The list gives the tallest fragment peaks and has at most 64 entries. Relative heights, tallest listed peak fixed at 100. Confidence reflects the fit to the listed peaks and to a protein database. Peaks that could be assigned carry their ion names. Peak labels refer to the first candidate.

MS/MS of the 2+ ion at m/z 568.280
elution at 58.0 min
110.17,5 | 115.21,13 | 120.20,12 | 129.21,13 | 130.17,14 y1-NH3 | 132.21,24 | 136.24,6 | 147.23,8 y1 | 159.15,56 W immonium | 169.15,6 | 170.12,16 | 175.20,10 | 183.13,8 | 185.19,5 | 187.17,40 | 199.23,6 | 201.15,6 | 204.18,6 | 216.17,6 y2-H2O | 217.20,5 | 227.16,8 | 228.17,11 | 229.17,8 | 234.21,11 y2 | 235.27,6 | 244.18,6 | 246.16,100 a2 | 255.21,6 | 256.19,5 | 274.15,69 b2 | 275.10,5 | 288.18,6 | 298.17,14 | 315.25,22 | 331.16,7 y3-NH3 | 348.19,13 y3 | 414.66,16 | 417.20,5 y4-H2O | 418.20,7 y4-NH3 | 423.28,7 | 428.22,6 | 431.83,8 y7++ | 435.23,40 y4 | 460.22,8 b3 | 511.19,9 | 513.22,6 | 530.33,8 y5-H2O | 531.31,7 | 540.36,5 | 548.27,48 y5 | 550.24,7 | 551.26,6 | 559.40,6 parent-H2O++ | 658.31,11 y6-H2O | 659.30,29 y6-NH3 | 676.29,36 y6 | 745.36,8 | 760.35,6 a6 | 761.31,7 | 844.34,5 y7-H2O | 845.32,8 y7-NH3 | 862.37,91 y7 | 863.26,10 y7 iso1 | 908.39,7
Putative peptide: SWWQLSNSK
ID confidence: confident
Modifications: none
Calculated mass: 1134.5458 Da
Matched intensity: 62%
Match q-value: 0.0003
Precursor neutral mass: 1134.545 Da
Order taken from the database: S1-W2

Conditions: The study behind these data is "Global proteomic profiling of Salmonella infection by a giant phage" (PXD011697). This sample is of Salmonella phage SPN3US origin. The study asks whether mass spectrometry can characterise the proteome of the giant Salmonella phage SPN3US during liquid infection of Salmonella Typhimurium. Cultures were infected with phage or mock-infected with buffer and sampled at several time points after infection. Whole-cell proteins were separated by SDS-PAGE and each lane was cut into slices for LC-MS/MS. The protein sample was treated with trypsin for digestion. The data come from Orbitrap Fusion Lumos. Fragment m/z values are accurate only to about 0.5.